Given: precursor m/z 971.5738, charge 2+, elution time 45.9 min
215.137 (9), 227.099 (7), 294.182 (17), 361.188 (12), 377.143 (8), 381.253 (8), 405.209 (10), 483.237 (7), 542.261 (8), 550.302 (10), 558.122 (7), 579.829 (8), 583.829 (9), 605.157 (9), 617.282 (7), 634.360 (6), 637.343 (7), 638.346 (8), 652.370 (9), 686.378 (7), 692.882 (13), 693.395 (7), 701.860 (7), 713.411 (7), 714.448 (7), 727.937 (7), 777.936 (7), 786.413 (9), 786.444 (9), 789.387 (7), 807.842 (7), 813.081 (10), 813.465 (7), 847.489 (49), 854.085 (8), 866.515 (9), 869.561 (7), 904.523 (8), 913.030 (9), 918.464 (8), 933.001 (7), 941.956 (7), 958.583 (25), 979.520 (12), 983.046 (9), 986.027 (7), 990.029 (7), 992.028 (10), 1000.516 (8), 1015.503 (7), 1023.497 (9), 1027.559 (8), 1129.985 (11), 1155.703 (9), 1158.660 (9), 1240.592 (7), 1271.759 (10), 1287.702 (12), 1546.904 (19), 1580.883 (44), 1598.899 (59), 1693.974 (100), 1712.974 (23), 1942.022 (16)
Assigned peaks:
550.302 b5
1158.660 b10
579.829 b10^2+
1287.702 b11 +E
692.882 b12^2+ +P
1598.899 b14 +LT
913.030 b16^2+ +LI
1580.883 b14-18
847.489 b15-18^2+
904.523 b16-17^2+
215.137 int LT
Peptide call: FLAAFRPLIEEPLTLIV
Probability: 90%
Modified residues: none
Monoisotopic mass: 1941.1339 Da
Explained intensity: 28%
Cleavages seen: 6 of 16
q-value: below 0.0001
Organism: Caulobacter vibrioides
Observed mass: 1941.133 Da

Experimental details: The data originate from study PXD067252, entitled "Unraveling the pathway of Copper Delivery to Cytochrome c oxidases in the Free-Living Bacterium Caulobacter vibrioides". Taxonomy: Caulobacter vibrioides NA1000. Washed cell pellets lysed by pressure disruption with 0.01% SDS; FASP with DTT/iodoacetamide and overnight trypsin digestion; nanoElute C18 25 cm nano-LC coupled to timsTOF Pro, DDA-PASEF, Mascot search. Sample conditions: strain: NA1000; material: whole cells. Proteins were subjected to digestion with trypsin. MS instrument: timsTOF Pro.